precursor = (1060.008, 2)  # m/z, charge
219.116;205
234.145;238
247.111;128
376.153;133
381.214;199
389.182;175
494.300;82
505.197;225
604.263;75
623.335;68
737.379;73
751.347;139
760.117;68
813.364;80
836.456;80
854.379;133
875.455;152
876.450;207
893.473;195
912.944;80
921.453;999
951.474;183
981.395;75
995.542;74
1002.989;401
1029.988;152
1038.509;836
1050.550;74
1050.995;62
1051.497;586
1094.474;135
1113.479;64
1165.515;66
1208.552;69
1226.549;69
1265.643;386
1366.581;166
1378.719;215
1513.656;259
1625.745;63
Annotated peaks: 234.145 -> y2+ +SK; 381.214 -> y3+ +F; 494.300 -> y4+ +L; 623.335 -> y5+ +E; 737.379 -> y6+ +N; 836.456 -> y7+ +V; 951.474 -> y8+ +D; 1050.550 -> y9+ +V; 1265.643 -> y11+ +SQ; 1378.719 -> y12+ +L; 921.453 -> y16++; 1002.989 -> y17++ +Y; 854.379 -> b7+; 1625.745 -> b14+; 813.364 -> b14++; 912.944 -> y16-NH3++; 1050.995 -> prec-H2O++; 1051.497 -> prec-NH3++; 376.153 -> internal YPD
Potential peptides:
* (+43.01)-AYPDNHLSQVDVNELFSK: firm
Mods: carbamylation on the N-terminus
Calculated monoisotopic mass: 2118.0018 Da
Intensity explained: 54%
Backbone bonds with an ion: 12 of 17
Organism: Homo sapiens

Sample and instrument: Species: Homo sapiens. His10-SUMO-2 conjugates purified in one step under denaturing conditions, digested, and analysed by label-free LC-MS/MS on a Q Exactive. The sample: strain: U2OS; treatment: untreated; time: 0 h; extract: His10-SUMO-2 conjugate purification (denaturing). The sample was digested using trypsin. These are HCD spectra.